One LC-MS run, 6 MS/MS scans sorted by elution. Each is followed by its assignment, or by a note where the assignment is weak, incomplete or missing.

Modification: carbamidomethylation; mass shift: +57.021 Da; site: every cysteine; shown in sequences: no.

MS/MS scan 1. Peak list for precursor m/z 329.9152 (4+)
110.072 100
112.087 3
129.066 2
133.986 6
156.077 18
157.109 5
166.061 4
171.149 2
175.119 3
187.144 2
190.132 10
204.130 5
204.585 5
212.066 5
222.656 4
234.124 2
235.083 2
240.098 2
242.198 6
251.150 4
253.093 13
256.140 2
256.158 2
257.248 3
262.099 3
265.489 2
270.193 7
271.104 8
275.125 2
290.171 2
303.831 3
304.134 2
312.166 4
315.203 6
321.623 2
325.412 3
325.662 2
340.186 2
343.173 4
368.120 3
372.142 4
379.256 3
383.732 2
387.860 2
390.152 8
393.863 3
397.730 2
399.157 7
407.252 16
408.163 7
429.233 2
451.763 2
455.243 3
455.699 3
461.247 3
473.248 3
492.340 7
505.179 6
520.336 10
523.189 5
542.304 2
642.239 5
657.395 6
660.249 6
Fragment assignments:
  110.072 imm H
  156.077 y1
  407.252 b3
  253.093 y2-H2O
  520.336 b4
  271.104 y2
  390.152 y3-H2O
  399.157 y6++
  408.163 y3
  492.340 a4
  270.193 b2
  660.249 y5
  242.198 a2
  657.395 b5
  505.179 y4-H2O
  642.239 y5-H2O
  523.189 y4
  204.130 b3++
  204.585 y3++
  251.150 int(IH)
  262.099 y4++
  325.412 p-H2O++++
  379.256 a3
  303.831 b7+++
  455.699 y7++
  455.243 b7++
  112.087 imm R-NH3
  368.120 int(DHD)
  275.125 int(HH)
  321.623 y5-H2O++
  387.860 b9+++
  265.489 b6+++
  325.662 p-H2O++++ isotope
  304.134 y7+++
  397.730 b6++
Assignment: RIHIHHDHDH
Confidence in the match: near certain, 99%
Also possible: none
Chemical formula: C56H81N23O15
Precursor error: +2.6 ppm
Intensity explained: 75%

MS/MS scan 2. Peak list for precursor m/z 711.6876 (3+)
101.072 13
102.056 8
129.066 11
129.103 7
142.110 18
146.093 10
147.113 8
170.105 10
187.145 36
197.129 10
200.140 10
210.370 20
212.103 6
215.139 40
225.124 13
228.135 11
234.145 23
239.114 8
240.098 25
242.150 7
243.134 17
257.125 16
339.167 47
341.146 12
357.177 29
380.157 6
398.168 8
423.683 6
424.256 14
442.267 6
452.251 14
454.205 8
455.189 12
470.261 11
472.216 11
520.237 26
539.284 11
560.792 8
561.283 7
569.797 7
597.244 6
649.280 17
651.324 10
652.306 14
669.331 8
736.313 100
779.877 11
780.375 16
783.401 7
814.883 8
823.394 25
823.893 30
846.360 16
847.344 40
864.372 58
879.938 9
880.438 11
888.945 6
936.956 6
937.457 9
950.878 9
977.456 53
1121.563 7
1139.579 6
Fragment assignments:
  736.313 y7
  864.372 y8
  977.456 y9
  339.167 int(ELN-H2O)
  847.344 y8-NH3
  357.177 int(ELN)
  520.237 y5
  234.145 y2
  649.280 y6
  846.360 y8-H2O
  101.072 imm Q
  455.189 b4-NH3
  472.216 b4
  470.261 int(ELNL)
  147.113 y1
  102.056 imm E
  454.205 b4-H2O
  129.103 y1-H2O
  569.797 b10-H2O++
  423.683 y8-H2O++
  1139.579 b10-NH3
Assignment: (ac)-GSERELNLSKIQSEGNDSK
Confidence in the match: very likely, 90%
Also possible: none
Chemical formula: C86H145N27O36
Precursor error: +3.0 ppm
Intensity explained: 48%

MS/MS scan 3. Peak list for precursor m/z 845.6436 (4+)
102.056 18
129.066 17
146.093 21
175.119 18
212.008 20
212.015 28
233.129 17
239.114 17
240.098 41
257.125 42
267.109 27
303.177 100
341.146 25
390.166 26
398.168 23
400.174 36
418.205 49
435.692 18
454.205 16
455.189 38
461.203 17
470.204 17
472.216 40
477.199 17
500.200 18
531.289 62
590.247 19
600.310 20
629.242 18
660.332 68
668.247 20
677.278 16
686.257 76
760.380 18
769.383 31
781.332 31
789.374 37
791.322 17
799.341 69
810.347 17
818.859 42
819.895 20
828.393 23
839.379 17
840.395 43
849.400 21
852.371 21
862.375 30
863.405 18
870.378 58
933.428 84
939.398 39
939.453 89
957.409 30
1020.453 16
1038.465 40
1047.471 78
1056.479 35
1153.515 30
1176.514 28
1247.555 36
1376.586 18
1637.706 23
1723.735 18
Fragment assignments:
  303.177 y2
  933.428 y8
  1047.471 y9
  660.332 y5
  531.289 y4
  418.205 y3
  818.859 y14++
  789.374 y6
  1247.555 y11
  862.375 y15++
  1176.514 y10
  390.166 int(PYE)
  828.393 y7-H2O
  590.247 int(PYEAE)
  102.056 imm E
  175.119 y1
  1723.735 y15
  1376.586 y12
  461.203 int(PYEA)
  477.199 int(SPYE)
  810.347 y14-NH3++
Assignment: CALKEHSMSNIASVKSPYEAENSGEELDQR
Confidence in the match: very likely, 90%
Also possible: none
Chemical formula: C139H223N41O53S2
Precursor error: -0.1 ppm
Intensity explained: 39%

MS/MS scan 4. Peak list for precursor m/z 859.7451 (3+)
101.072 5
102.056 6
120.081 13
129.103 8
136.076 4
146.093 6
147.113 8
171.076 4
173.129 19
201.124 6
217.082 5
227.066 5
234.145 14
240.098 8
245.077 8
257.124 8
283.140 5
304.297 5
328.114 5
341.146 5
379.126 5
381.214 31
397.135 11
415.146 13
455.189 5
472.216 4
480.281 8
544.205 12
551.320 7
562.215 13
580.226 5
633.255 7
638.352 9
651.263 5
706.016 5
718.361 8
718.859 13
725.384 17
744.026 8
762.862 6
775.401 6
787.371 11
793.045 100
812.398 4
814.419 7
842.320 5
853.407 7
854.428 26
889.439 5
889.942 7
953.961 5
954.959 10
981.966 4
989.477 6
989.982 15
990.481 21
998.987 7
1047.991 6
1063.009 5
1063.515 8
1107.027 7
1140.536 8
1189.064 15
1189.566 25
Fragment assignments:
  793.045 y21+++
  1189.566 y21++ isotope
  173.129 a2
  1189.064 y21++
  245.077 y2-H2O
  1140.536 y20++
  1047.991 y18++
  762.862 y13++
  201.124 b2
  102.056 imm E
  101.072 imm Q
  136.076 imm Y
  812.398 y14++
  981.966 y17-H2O++
Assignment: SLPGQNEDLVLTGYQVDKNKDDE
Confidence in the match: toss-up, 60%
Also possible: none

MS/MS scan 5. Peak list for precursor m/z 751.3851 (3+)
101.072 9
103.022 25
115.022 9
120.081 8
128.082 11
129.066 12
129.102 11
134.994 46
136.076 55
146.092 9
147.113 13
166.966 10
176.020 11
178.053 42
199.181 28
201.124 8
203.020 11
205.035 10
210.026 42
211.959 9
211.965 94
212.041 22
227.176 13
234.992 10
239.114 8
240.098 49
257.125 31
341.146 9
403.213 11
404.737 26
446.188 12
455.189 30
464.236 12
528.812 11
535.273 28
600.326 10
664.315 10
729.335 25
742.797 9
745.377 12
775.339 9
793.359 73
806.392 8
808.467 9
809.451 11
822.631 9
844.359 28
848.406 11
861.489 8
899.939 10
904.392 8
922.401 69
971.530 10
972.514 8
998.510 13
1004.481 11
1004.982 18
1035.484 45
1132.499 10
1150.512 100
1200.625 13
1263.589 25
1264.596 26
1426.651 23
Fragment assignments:
  1150.512 y10
  793.359 y7
  922.401 y8
  136.076 imm Y
  1035.484 y9
  535.273 y5
  1264.596 y11 isotope
  1263.589 y11
  1426.651 y12
  147.113 y1
  464.236 y4
  129.102 y1-H2O
  664.315 y6
  1132.499 y10-H2O
  904.392 y8-H2O
  201.124 a2
Assignment: DIN(deam)KLLKYLDLEEEADTTK
Confidence in the match: likely, 75%
Also possible: DINKLLKYLDLEEEADTTK isolated at M+1, long shot, 15%

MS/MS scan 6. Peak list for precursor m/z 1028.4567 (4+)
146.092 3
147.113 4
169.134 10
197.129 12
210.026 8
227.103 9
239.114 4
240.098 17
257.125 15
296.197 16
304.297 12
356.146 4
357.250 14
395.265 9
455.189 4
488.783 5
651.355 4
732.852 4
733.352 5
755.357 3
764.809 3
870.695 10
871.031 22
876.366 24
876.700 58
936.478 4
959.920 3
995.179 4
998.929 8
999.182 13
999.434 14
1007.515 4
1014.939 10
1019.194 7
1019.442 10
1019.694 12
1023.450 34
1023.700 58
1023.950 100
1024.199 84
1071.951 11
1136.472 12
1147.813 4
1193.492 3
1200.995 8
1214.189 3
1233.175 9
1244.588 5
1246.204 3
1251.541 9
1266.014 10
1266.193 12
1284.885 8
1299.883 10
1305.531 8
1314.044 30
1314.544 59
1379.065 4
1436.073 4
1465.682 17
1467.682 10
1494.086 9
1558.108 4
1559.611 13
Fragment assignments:
  1023.950 p-H2O++++
  1024.199 p-NH3++++
  1314.544 y22++ isotope
  876.700 y22+++ isotope
  1314.044 y22++
  876.366 y22+++
  296.197 int(VPV)
  999.434 b26+++
  357.250 y3
  1136.472 y19++
  1071.951 y18++
  395.265 int(VPVV)
  1305.531 y22-NH3++
  1200.995 y20++
  1244.588 y10
  1436.073 y24++
  356.146 int(EPE)
  147.113 y1
  1558.108 y26++
  1147.813 y29+++
  651.355 y5
  755.357 y13++
Assignment: PTM(ox)KVPVVKEDDEPEEEDEEEMGHAETYAEYMPIK
Confidence in the match: very likely, 90%
Also possible: none
Chemical formula: C176H268N40O67S3
Precursor error: +0.5 ppm
Intensity explained: 53%

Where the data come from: Sampled organism(s): Homo sapiens. Sample details: strain: U2OS; material: cells; method: Q Exactive HF; fraction: F1. The spectra were recorded with HCD fragmentation.